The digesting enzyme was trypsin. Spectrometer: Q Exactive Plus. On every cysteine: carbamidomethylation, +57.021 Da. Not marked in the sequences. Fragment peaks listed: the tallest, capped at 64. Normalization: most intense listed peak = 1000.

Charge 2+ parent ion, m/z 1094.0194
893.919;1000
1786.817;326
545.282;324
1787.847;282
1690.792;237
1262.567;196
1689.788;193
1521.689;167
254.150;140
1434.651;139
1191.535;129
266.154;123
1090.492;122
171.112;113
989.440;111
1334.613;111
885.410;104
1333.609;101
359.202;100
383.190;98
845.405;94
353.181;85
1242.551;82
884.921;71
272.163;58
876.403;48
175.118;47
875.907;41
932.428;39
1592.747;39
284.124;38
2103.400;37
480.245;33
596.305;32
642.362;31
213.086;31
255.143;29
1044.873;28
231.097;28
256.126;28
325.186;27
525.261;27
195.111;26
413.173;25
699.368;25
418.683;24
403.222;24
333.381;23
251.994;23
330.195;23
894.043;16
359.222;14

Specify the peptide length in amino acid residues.
Its length is 22 residues.

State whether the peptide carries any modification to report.
None.

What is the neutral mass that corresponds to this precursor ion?
2186.024 Da, where the mass equals 2 times (m/z − 1.00728).

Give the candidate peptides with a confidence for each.
* VATEPPASTAATTGGNTDWSPR	firm, 99%

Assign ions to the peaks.
ion	m/z
y1	175.118
y3	359.202
y4	545.282
y8	932.428
y9	989.440
y10	1090.492
y11	1191.535
y12	1262.567
y13	1333.609
y14	1434.651
y15	1521.689
y16	1592.747
y17	1689.788
y17^2+	845.405
y18	1786.817
y18^2+	893.919
b2	171.112
b3	272.163
y2-NH3	255.143
y18-H2O^2+	884.921
y18-NH3^2+	885.410
b3-H2O	254.150
b4-H2O	383.190
b5-H2O	480.245
PP internal	195.111
TE-H2O internal	213.086
TE internal	231.097
PAS internal	256.126
PPAS internal	353.181
y13 iso1	1334.613
y17 iso1	1690.792